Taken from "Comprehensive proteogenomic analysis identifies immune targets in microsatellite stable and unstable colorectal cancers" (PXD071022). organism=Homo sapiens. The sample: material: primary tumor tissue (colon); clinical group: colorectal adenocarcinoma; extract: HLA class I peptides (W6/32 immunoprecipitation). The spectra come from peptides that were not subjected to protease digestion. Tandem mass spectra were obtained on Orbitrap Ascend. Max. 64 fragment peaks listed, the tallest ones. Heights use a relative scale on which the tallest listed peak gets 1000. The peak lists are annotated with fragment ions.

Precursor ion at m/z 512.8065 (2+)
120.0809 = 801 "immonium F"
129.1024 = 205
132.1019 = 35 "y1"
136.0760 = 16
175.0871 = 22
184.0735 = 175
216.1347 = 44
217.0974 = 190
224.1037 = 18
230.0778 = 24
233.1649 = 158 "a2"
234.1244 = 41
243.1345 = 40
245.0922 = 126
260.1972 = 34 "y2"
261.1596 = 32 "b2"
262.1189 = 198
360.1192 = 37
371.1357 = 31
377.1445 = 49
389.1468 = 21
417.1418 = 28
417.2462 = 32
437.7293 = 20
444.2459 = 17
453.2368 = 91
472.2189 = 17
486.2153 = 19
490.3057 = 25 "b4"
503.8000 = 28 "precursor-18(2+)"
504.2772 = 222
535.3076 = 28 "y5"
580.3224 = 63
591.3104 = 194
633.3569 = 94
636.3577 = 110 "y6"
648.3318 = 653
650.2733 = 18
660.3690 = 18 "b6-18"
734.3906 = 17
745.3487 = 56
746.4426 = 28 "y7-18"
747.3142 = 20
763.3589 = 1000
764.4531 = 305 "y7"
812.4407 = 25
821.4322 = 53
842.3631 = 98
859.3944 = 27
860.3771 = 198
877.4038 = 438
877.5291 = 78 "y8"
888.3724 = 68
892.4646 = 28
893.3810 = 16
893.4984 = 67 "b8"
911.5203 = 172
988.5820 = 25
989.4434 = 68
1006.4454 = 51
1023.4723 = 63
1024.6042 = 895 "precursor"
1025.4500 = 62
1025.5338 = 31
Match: FLKTSTSKI
Confidence: secure
Mass error: +2.0 ppm; Bond coverage: 6 of 8; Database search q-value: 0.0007; Source protein: F-box/LRR-repeat protein 5 (FBXL5, Q9UKA1); Protein positions: 418-426; Measured neutral mass: 1023.598 Da
Probable co-eluting peptide: FNDGSSREL, charge 2, m/z 512.74; its peaks: b2 262.1189, b3 377.1445, y3 417.2462, y4 504.2772, y5 591.3104, y6 648.3318, y7 763.3589, y8 877.4038, b8 893.3810